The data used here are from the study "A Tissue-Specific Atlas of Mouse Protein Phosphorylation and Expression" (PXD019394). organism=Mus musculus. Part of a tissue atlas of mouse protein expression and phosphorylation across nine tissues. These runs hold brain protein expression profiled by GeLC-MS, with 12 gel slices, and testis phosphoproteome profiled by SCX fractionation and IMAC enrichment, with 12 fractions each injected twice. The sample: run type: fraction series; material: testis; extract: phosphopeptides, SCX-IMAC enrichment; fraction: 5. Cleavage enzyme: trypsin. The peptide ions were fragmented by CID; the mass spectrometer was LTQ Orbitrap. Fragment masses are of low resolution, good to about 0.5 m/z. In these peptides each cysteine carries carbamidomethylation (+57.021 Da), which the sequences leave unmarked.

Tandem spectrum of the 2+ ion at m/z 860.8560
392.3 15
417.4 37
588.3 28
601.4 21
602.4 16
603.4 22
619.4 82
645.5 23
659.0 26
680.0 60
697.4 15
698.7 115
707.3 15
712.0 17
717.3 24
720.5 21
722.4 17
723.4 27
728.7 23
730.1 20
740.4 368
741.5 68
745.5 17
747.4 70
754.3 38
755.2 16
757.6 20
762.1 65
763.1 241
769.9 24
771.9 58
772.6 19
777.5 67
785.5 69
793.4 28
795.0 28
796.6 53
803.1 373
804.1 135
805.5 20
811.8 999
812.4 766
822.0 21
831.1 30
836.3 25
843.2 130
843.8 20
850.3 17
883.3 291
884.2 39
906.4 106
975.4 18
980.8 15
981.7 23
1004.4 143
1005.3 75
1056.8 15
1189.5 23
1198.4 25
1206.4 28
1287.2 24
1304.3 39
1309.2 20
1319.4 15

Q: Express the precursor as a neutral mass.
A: 1719.697 Da, calculated as (m/z − 1.00728) × 2.

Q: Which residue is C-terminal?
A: Arginine, symbol R.

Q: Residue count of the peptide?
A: 14 residues in total.

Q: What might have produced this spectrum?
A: LNGQHS[Phospho]PS[Phospho]PPEIER (confident)

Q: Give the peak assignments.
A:
417.4	y3
740.4	y6
1004.4	y8
747.4	y12++
717.3	b6
1304.3	b11
723.4	y6-NH3
906.4	y8-H3PO4
698.7	y12-H3PO4++
619.4	b6-H3PO4
883.3	b8-H3PO4
1206.4	b11-H3PO4
811.8	precursor-H3PO4++
741.5	y6 iso1
884.2	b8-H3PO4 iso1
1005.3	y8 iso1

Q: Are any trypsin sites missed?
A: Missed cleavages: none.

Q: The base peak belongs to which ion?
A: The peak at m/z 811.8 belongs to precursor-H3PO4++, i.e. the whole peptide after loss of phosphoric acid.

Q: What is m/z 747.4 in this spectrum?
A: Ion: y12++. m/z: 747.4. Corresponds to the last 12 residues (GQHSPSPPEIER), charge 2+.